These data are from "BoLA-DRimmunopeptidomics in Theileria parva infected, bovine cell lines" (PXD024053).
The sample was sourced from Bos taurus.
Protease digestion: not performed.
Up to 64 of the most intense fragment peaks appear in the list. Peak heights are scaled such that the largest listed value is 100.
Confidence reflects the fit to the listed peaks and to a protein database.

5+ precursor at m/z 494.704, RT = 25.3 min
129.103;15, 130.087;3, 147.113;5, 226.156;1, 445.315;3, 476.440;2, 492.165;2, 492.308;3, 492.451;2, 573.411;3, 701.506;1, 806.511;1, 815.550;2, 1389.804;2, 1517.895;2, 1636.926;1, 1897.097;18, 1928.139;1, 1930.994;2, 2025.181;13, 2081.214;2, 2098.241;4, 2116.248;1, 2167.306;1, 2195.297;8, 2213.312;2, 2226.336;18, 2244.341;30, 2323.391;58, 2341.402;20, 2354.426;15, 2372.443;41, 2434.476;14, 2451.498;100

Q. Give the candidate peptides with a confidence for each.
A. PKFLRNMRFAKKHNKKGLKK
ID confidence: confident

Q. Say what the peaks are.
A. 2323.391 is b19+ | 2372.443 is y19+ | 2244.341 is y18+ | 1897.097 is b15+ | 129.103 is y1-H2O+ | 2025.181 is b16+ | 2195.297 is b18+ | 147.113 is y1+ | 130.087 is y1-NH3+ | 573.411 is y5+ | 445.315 is y4+ | 1517.895 is b12+ | 815.550 is y7+ | 1389.804 is b11+ | 226.156 is b2+ | 2167.306 is a18+ | 701.506 is y6+

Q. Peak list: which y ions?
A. y1, y4, y5, y6, y7, y18 and y19.

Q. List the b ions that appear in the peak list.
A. b2, b11, b12, b15, b16, b18 and b19.

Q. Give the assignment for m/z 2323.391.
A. It is b19+ at m/z 2323.391: the first 19 residues (PKFLRNMRFAKKHNKKGLK), charge 1+.